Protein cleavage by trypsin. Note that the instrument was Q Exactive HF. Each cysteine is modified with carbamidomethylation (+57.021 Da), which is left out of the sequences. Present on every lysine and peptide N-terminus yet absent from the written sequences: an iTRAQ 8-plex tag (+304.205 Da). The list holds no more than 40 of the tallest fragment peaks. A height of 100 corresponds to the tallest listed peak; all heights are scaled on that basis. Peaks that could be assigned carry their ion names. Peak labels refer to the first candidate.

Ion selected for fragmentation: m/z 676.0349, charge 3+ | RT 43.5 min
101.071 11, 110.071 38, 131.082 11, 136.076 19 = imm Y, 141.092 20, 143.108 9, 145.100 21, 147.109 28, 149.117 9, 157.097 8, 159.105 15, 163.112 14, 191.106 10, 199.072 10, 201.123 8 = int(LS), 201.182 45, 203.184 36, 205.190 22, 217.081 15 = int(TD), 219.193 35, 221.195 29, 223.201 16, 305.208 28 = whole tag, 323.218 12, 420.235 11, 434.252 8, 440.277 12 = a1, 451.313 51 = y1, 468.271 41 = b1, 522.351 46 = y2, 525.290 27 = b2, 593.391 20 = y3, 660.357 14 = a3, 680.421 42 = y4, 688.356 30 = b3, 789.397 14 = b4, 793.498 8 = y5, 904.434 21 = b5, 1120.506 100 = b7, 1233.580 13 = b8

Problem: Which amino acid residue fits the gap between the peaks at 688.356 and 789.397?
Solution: The observed gap, 101.041, agrees with the residue mass of threonine (T), 101.048.

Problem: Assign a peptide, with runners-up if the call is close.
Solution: YGYTDTDLLSAAK 0.99